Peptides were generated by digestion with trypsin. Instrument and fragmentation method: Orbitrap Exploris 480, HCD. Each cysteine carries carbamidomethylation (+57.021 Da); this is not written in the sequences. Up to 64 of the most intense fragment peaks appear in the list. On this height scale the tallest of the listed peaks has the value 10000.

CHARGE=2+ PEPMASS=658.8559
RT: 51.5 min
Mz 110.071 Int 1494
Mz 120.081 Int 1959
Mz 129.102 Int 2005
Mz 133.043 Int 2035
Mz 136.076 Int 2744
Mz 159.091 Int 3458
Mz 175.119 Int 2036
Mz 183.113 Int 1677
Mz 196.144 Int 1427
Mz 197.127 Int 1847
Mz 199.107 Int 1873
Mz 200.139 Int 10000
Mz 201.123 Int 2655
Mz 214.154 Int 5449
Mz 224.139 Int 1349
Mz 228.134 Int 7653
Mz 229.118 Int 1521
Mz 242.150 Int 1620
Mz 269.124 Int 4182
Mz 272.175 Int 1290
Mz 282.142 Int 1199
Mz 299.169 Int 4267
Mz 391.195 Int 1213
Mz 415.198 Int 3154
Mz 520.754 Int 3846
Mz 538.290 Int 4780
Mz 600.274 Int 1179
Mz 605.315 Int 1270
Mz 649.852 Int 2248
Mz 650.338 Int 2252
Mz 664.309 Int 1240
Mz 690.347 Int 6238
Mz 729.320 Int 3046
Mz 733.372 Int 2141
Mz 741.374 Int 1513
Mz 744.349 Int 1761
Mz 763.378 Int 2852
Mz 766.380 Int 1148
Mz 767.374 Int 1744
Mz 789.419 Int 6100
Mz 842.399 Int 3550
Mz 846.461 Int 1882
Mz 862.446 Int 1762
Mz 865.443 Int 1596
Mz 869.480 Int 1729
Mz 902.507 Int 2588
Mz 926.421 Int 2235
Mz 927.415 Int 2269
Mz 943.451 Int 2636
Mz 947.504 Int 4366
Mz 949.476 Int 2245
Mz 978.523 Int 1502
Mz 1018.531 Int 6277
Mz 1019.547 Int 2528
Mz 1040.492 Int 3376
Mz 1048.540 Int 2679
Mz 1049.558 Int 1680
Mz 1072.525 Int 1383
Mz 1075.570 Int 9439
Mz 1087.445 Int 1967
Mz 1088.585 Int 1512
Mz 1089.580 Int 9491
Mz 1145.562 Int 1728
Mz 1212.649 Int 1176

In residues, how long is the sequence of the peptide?
Number of residues: 12.

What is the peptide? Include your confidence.
NLAATLQDIETK (confident, 99%)

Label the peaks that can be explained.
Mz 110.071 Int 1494 unknown
Mz 120.081 Int 1959 unknown
Mz 129.102 Int 2005 y1-H2O
Mz 133.043 Int 2035 unknown
Mz 136.076 Int 2744 unknown
Mz 159.091 Int 3458 unknown
Mz 175.119 Int 2036 unknown
Mz 183.113 Int 1677 unknown
Mz 196.144 Int 1427 unknown
Mz 197.127 Int 1847 unknown
Mz 199.107 Int 1873 unknown
Mz 200.139 Int 10000 a2
Mz 201.123 Int 2655 unknown
Mz 214.154 Int 5449 unknown
Mz 224.139 Int 1349 unknown
Mz 228.134 Int 7653 b2
Mz 229.118 Int 1521 unknown
Mz 242.150 Int 1620 unknown
Mz 269.124 Int 4182 unknown
Mz 272.175 Int 1290 unknown
Mz 282.142 Int 1199 b3-NH3
Mz 299.169 Int 4267 b3
Mz 391.195 Int 1213 unknown
Mz 415.198 Int 3154 unknown
Mz 520.754 Int 3846 unknown
Mz 538.290 Int 4780 unknown
Mz 600.274 Int 1179 unknown
Mz 605.315 Int 1270 y5
Mz 649.852 Int 2248 prec-H2O²⁺
Mz 650.338 Int 2252 prec-NH3²⁺
Mz 664.309 Int 1240 unknown
Mz 690.347 Int 6238 unknown
Mz 729.320 Int 3046 unknown
Mz 733.372 Int 2141 y6
Mz 741.374 Int 1513 unknown
Mz 744.349 Int 1761 unknown
Mz 763.378 Int 2852 unknown
Mz 766.380 Int 1148 unknown
Mz 767.374 Int 1744 unknown
Mz 789.419 Int 6100 unknown
Mz 842.399 Int 3550 unknown
Mz 846.461 Int 1882 y7
Mz 862.446 Int 1762 unknown
Mz 865.443 Int 1596 unknown
Mz 869.480 Int 1729 unknown
Mz 902.507 Int 2588 unknown
Mz 926.421 Int 2235 unknown
Mz 927.415 Int 2269 unknown
Mz 943.451 Int 2636 unknown
Mz 947.504 Int 4366 y8
Mz 949.476 Int 2245 unknown
Mz 978.523 Int 1502 unknown
Mz 1018.531 Int 6277 y9
Mz 1019.547 Int 2528 unknown
Mz 1040.492 Int 3376 unknown
Mz 1048.540 Int 2679 unknown
Mz 1049.558 Int 1680 unknown
Mz 1072.525 Int 1383 unknown
Mz 1075.570 Int 9439 unknown
Mz 1087.445 Int 1967 unknown
Mz 1088.585 Int 1512 unknown
Mz 1089.580 Int 9491 y10
Mz 1145.562 Int 1728 unknown
Mz 1212.649 Int 1176 unknown
Probable co-eluting peptide: YDPTIEDFYR/2 at m/z 659.80, with y1 175.119, y4 600.274, y5 729.320, y6 842.399, y7 943.451